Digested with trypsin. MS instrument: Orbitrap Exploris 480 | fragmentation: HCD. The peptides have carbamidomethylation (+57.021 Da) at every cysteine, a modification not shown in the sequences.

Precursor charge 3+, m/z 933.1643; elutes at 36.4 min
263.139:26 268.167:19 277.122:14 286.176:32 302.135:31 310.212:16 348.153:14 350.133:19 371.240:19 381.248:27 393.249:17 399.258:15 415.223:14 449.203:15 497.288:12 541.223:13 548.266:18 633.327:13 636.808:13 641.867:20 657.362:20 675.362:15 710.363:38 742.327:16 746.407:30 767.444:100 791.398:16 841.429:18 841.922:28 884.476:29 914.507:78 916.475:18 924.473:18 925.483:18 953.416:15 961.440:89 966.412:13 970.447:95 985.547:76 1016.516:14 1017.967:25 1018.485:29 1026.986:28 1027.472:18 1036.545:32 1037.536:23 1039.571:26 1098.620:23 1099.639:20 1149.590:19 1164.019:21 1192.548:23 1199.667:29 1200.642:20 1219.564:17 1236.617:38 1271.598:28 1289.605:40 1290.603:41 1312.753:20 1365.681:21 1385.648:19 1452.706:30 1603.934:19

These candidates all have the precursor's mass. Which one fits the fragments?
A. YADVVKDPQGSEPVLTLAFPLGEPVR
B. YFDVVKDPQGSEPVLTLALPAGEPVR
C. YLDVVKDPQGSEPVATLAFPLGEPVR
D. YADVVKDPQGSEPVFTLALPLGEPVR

YADVVKDPQGSEPVLTLAFPLGEPVR, listed as A.

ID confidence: firm
Matched peaks: y3+ +PVR at 371.240, y7+ at 767.444, y8+ +F at 914.507, y9+ +A at 985.547, y10+ +L at 1098.620, y11+ +T at 1199.667, y12+ +L at 1312.753, b3+ +YAD at 350.133, b4+ +V at 449.203, b5+ +V at 548.266, b7+ +KD at 791.398, b9+ +PQ at 1016.516, b12+ +GSE at 1289.605, b22++ at 1149.590, b12-H2O+ at 1271.598, b16-H2O++ at 841.429, b16-NH3++ at 841.922, int(PLG) at 268.167, int(TLA) at 286.176, int(PVL) at 310.212, int(LTLA) at 399.258, b12+ iso1 at 1290.603